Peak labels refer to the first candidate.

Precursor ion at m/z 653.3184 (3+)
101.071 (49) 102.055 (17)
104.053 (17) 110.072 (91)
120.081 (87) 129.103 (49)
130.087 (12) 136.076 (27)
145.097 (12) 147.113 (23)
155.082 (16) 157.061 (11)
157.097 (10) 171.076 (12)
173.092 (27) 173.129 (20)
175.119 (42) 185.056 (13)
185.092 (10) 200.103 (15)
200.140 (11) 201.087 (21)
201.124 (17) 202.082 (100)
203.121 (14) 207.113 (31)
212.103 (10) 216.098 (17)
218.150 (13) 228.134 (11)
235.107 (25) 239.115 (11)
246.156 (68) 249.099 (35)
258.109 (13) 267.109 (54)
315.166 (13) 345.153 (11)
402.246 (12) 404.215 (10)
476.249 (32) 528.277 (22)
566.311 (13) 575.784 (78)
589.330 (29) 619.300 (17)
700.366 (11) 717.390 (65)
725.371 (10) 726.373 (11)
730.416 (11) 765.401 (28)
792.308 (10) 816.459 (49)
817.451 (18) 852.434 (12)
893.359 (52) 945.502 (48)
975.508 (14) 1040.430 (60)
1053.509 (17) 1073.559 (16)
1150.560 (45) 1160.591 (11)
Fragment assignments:
175.119  y1 +R
402.246  y3 +LN
765.401  y6 +PHE
852.434  y7 +S
1053.509  y10 +GGS
1150.560  y11 +P
575.784  y11²⁺
619.300  y12²⁺ +S
202.082  b2 +SN
315.166  b3 +I
185.056  b2-NH3
212.103  int. PGG
102.055  immonium E
110.072  immonium H
120.081  immonium F
Peptide call: SNISFATSPGGSSPHELNR, confident, 99%
PTMs: none | Calculated monoisotopic mass: 1956.9290 Da | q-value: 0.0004 | Protein: Nucleoporin Nup35 (Nup35, Q9VWS2) | Position in protein: 46-64 | Protein's organism: Drosophila melanogaster | Measured neutral mass: 1956.933 Da | Residues whose order the peaks leave open: S1-N2, S4-T7, G10-S12, P14-E16, L17-N18

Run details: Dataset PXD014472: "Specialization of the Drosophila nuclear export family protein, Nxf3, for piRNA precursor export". The sample was taken from Drosophila melanogaster. Conditions of this sample: strain: w1118; material: ovary; genotype: wild type (control); time: 3-5 days old; treatment: Nxf3 immunoprecipitation; extract: anti-Nxf3 immunoprecipitate, on-bead trypsin digest. Cleaved with trypsin. Run on Q Exactive HF, fragmented with HCD.